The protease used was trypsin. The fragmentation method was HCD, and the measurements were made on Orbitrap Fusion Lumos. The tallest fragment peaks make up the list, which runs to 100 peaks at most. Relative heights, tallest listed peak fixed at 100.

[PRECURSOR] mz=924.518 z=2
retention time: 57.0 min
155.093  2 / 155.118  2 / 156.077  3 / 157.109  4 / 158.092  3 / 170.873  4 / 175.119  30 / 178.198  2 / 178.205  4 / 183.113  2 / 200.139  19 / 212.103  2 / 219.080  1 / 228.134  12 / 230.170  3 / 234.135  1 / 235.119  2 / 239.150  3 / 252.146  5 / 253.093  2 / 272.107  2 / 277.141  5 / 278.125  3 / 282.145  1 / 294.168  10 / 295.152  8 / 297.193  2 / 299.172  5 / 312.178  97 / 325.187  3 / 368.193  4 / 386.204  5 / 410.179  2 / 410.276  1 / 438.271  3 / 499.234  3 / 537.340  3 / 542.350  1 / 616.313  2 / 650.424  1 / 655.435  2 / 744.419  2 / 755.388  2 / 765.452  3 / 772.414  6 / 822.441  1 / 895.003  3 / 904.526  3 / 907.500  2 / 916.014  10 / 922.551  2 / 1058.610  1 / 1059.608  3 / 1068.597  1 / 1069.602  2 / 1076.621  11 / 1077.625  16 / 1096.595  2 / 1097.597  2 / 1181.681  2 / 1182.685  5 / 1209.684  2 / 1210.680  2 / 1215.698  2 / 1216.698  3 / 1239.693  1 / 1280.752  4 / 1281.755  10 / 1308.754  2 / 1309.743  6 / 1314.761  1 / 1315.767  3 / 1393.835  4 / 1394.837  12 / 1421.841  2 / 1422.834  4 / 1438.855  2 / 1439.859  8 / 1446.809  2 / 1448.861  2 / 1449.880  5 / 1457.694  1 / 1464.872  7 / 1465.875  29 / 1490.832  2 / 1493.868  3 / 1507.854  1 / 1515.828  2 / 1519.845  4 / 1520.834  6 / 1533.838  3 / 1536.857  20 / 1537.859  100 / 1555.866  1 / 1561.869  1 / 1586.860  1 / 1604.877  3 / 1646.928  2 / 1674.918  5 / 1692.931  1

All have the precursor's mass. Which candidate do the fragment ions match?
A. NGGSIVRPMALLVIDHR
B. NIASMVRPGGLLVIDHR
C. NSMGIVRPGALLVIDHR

NIASMVRPGGLLVIDHR, candidate B.

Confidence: very high
Ions assigned:
* 157.11 = y_1-H2O
* 158.09 = y_1-NH3
* 175.12 = y_1
* 200.14 = a_2
* 212.10 = internal PGG
* 219.08 = internal SM
* 228.13 = b_2
* 253.09 = internal DH
* 282.15 = b_3-NH3
* 294.17 = y_2-H2O
* 295.15 = y_2-NH3
* 299.17 = b_3
* 312.18 = y_2
* 325.19 = internal PGGL
* 368.19 = b_4-H2O
* 386.20 = b_4
* 410.18 = y_3-NH3
* 438.27 = internal PGGLL
* 499.23 = b_5-H2O
* 537.34 = internal PGGLLV
* 616.31 = b_6
* 744.42 = a_7
* 755.39 = b_7-NH3
* 772.41 = b_7
* 916.01 = parent-NH3++
* 922.55 = y_8
* 1058.61 = y_10-H2O
* 1068.60 = a_11
* 1076.62 = y_10
* 1096.60 = b_11
* 1097.60 = b_11 M+1
* 1181.68 = a_12
* 1209.68 = b_12
* 1210.68 = b_12 M+1
* 1215.70 = y_11-NH3
* 1216.70 = y_11-NH3 M+1
* 1280.75 = a_13
* 1308.75 = b_13
* 1314.76 = y_12-NH3
* 1393.84 = a_14
* 1421.84 = b_14
* 1519.85 = b_15-NH3
* 1536.86 = b_15